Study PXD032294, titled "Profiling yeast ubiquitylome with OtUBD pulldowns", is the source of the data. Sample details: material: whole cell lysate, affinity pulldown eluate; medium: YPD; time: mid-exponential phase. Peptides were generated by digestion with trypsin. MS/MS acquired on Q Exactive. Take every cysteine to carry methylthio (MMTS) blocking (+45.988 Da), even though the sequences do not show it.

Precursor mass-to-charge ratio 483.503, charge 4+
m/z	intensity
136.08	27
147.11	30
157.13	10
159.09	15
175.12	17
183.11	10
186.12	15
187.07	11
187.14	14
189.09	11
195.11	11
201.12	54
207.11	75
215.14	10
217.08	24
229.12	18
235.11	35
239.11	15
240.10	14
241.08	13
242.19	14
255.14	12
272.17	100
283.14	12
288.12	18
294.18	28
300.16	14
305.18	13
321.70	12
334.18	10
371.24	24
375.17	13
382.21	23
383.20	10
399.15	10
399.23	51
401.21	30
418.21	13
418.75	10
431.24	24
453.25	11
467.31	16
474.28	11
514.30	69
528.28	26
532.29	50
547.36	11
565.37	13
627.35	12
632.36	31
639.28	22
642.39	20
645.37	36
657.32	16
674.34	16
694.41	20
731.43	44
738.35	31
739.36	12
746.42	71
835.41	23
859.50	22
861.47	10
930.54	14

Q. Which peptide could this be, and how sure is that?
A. KGNVEEQTDALTITHFK
Conf.: 99%
Other candidates: none close

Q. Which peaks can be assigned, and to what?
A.
| m/z | ion |
|---|---|
| 147.11 | y1 |
| 186.12 | b2 |
| 272.17 | a3 |
| 283.14 | b3-NH3 |
| 288.12 | int TDA |
| 294.18 | y2 |
| 300.16 | b3 |
| 371.24 | a4 |
| 382.21 | b4-NH3 |
| 399.23 | b4 |
| 431.24 | y3 |
| 453.25 | int TITH |
| 528.28 | b5 |
| 532.29 | y4 |
| 645.37 | y5 |
| 657.32 | b6 |
| 746.42 | y6 |
| 859.50 | y7 |
| 930.54 | y8 |

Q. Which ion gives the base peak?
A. m/z 272.17 is due to a3, that is, the first 3 residues (KGN), charge 1+, minus CO.

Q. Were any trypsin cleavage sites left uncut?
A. 1 missed: after K1.

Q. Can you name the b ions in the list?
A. b2, b3, b4, b5 and b6.